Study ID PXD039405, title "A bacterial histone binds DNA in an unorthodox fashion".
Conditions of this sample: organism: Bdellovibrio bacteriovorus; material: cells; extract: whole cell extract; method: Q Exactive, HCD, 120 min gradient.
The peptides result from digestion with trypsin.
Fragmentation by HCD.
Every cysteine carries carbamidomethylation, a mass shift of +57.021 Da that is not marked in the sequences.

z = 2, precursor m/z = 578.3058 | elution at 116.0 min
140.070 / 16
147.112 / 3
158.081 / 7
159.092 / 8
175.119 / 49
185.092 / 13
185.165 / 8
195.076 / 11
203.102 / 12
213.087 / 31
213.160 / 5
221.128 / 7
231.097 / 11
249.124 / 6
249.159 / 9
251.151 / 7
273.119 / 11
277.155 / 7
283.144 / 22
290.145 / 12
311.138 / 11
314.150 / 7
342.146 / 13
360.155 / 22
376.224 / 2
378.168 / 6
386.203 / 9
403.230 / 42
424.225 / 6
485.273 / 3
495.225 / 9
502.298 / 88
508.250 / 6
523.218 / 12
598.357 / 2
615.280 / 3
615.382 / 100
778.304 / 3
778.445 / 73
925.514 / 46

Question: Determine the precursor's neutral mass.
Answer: Evaluating 2 × (m/z − 1.00728) gives 1154.597 Da.

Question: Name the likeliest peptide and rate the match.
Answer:
1. ETFYLVIDR 99%

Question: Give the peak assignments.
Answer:
- 175.119: y_1
- 290.145: y_2
- 403.230: y_3
- 502.298: y_4
- 615.382: y_5
- 778.445: y_6
- 925.514: y_7
- 231.097: b_2
- 378.168: b_3
- 273.119: y_2-NH3
- 386.203: y_3-NH3
- 485.273: y_4-NH3
- 598.357: y_5-NH3
- 213.087: b_2-H2O
- 360.155: b_3-H2O
- 523.218: b_4-H2O
- 203.102: a_2
- 185.165: int LV-CO
- 213.160: int LV
- 221.128: int TF-CO
- 249.124: int TF
- 249.159: int YL-CO
- 277.155: int YL
- 283.144: int FY-CO
- 311.138: int FY
- 376.224: int YLV
- 424.225: int FYL